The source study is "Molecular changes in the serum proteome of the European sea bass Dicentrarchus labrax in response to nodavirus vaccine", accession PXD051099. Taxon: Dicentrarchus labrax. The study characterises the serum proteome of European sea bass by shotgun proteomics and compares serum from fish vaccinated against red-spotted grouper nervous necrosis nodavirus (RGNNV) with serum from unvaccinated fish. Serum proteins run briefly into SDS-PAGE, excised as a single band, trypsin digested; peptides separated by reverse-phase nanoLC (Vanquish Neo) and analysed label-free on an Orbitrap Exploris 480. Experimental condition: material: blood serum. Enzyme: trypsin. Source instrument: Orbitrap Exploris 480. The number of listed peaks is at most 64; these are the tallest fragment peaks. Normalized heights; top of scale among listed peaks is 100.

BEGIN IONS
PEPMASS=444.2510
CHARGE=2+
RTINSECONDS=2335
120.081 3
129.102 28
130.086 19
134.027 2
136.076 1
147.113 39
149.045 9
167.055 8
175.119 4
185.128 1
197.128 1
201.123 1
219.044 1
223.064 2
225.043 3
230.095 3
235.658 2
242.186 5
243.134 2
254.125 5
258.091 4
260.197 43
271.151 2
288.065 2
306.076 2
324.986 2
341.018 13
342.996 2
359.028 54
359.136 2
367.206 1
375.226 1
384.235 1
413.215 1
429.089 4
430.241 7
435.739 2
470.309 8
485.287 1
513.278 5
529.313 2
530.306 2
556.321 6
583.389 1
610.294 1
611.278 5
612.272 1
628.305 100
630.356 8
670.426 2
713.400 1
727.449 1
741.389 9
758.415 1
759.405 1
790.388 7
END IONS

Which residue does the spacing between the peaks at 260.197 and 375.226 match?
The interval measures 115.029 and matches aspartate (D), residue mass 115.027.

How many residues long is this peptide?
Residues: 7.

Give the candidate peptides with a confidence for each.
NRIEDIK
Est. probability: 98%
Other possibilities: n/a

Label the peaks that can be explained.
[(147.11, "y1 +K"), (260.20, "y2 +I"), (375.23, "y3 +D"), (271.15, "b2 +NR"), (384.24, "b3 +I"), (513.28, "b4 +E"), (628.31, "b5 +D"), (741.39, "b6 +I"), (129.10, "y1-18"), (130.09, "y1-17"), (242.19, "y2-18"), (254.13, "b2-17"), (367.21, "b3-17"), (610.29, "b5-18"), (611.28, "b5-17"), (435.74, "prec-17^2"), (243.13, "int. IE")]

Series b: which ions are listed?
b2, b3, b4, b5 and b6.

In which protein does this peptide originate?
Cystatin fetuin-A-type domain-containing protein (A0A8C4HHJ3), residues 49 to 55 (other genes whose proteins hold it: 1).